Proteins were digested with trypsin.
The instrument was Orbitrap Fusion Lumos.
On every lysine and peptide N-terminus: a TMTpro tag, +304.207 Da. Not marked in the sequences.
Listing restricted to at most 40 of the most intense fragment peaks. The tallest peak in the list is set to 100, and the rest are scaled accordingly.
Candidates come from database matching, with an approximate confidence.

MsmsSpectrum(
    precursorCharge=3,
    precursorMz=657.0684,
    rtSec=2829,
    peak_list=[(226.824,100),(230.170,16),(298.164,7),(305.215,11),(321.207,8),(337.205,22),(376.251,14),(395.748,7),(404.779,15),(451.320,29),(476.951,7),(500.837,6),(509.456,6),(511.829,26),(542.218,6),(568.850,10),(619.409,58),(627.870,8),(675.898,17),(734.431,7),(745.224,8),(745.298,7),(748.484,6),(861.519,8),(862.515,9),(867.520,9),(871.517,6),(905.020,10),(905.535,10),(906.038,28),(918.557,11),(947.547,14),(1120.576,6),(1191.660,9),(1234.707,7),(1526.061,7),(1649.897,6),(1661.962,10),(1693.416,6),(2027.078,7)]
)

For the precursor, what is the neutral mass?
That works out to 1968.183 Da: (m/z − 1.00728) × 3.

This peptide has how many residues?
10 residues long.

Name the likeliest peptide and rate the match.
AKVN(deam)NVDPAK
Probability: 98%

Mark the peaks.
whole tag at 305.215, b(1) at 376.251, b(2)++ at 404.779, y(1) at 451.320, b(4)++ at 511.829, b(5)++ at 568.850, y(3) at 619.409, b(7)++ at 675.898, y(4) at 734.431, y(6) at 947.547

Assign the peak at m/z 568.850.
The peak at m/z 568.850 comes from b(5)++, that is, the first 5 residues (AKVNN), charge 2+.